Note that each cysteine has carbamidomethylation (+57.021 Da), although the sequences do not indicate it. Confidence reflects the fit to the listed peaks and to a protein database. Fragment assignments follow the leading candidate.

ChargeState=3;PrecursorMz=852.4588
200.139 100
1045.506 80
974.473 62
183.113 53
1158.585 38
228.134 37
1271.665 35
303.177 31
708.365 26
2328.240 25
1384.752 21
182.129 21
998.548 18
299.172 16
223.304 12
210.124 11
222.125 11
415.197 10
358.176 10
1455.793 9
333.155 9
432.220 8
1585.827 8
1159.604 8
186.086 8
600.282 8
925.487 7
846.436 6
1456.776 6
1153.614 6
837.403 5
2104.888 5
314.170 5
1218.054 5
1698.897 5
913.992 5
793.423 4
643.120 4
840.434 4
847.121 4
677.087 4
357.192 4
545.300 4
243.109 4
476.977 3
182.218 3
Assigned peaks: y2 +QR 303.177, y4 +LE 545.300, y5 +Y 708.365, y6 +E 837.403, y7 +H 974.473, y8 +A 1045.506, y9 +L 1158.585, y10 +L 1271.665, y11 +I 1384.752, y12 +A 1455.793, y17^2+ 998.548, y20 +FGQ 2328.240, b2 +QV 228.134, b4 +FG 432.220, b2-18 210.124, b3-18 357.192, b3-17 358.176, b4-17 415.197, b6-17 600.282, b8-18 840.434, b11-18 1153.614, a2 200.139, internal GQ 186.086, internal GQG 243.109, internal QGL 299.172, internal LEA 314.170, internal FGQ 333.155
Putative IDs:
  QVFGQGLQLEAILLAHEYLEQR: 99%
Modified residues: none | Intensity explained: 77% | Backbone bonds with an ion: 13 of 21 | Organism: Nitrososphaera viennensis | Measured neutral mass: 2554.355 Da

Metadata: The sample was obtained from Nitrososphaera viennensis EN76. Recorded for this sample: strain: EN76; material: cells; treatment: copper limitation (TETA chelator); time: 13 days; extract: TRIzol protein extract. Peptides were produced with trypsin as the protease. Data were collected on Q Exactive Plus. Processing: isotope clusters collapsed and converted to charge 1; other peaks left as measured.